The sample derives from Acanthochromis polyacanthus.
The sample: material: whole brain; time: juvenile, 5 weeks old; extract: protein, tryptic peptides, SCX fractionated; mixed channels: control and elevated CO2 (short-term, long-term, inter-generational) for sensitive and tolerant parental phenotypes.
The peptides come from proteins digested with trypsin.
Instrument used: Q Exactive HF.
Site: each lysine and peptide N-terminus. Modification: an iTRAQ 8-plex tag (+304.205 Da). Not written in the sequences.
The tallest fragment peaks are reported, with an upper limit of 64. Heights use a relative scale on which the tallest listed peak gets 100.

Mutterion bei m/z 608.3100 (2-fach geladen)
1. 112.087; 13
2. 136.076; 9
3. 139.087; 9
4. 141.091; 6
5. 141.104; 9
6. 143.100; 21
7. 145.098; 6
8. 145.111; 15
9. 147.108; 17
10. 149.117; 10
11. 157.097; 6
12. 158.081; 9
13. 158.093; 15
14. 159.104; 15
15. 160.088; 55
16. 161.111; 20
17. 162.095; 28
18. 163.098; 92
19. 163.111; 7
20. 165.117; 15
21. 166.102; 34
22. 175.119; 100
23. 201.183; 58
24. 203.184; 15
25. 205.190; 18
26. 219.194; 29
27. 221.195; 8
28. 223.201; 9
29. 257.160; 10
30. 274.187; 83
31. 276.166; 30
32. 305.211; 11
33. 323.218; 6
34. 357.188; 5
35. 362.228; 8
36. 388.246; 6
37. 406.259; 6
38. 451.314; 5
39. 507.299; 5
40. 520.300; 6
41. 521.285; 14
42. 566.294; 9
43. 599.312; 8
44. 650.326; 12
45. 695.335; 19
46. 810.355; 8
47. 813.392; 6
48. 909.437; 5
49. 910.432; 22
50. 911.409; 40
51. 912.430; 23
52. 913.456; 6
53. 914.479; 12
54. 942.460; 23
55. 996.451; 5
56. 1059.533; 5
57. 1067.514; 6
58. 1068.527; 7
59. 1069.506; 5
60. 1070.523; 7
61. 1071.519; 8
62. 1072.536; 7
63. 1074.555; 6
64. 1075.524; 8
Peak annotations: [(175.119, "y1 +R"), (274.187, "y2 +V"), (566.294, "y4 +YE"), (695.335, "y5 +E"), (810.355, "y6 +D"), (406.259, "b1 +T"), (521.285, "b2 +D"), (650.326, "b3 +E"), (813.392, "b4 +Y"), (158.093, "y1-NH3"), (257.160, "y2-NH3"), (599.312, "parent-H2O 2+"), (112.087, "imm. R-NH3"), (136.076, "imm. Y"), (305.211, "intact tag")]
Top hit: TDEYEVR, confident
Formula: C45[13C]7H82N13[15N]O19
Explained intensity: 29%
Bond coverage: 6 of 6
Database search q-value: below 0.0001
Protein: Heme-binding protein 1 (A0A3Q1EBX9)
Position in protein: 127-133